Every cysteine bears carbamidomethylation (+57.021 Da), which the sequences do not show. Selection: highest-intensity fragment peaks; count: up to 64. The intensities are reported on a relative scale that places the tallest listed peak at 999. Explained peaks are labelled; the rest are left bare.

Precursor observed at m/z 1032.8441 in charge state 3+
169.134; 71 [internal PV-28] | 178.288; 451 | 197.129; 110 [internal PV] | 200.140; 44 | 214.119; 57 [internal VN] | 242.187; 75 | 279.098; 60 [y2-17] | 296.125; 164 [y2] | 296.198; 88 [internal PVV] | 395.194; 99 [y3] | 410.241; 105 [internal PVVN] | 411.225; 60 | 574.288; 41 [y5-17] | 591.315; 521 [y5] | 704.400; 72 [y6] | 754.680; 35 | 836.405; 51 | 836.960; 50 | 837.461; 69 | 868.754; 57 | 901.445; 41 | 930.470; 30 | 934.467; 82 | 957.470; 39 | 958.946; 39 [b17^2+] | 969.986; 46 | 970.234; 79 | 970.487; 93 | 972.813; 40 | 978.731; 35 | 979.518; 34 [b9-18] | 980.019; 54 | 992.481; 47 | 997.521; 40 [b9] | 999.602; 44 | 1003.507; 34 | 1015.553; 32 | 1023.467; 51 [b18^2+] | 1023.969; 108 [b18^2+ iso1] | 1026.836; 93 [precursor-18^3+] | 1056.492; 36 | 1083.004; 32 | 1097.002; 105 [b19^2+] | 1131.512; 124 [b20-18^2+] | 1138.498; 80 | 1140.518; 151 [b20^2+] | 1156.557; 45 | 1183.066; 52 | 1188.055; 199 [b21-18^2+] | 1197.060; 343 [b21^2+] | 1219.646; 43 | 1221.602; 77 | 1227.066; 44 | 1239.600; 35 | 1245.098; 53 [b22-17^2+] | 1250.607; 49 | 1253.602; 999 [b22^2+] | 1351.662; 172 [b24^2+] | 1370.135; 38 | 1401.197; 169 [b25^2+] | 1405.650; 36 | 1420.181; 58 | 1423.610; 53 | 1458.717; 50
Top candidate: VM(+15.99)VTSHLGRPTEGEYNEEFSLLPVVNY (85%); another sequence or form (15%)
PTMs: oxidation on M2
Chemical formula: C138H210N34O45S
Calculated mass: 3095.4910 Da
Cleavages seen: 9 of 26
Protein match: Phosphoglycerate kinase (pgk, Q8XD03)
Residues: 54-80
Species: Escherichia coli
Peptide ends: one end was not made by the enzyme

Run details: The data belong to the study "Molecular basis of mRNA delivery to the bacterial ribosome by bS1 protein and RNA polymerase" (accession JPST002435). The sample analysed here came from Escherichia coli. The sample: fraction: peptide SEC fraction 6. Proteolytic enzyme: trypsin. These are HCD spectra acquired on Orbitrap Fusion Lumos.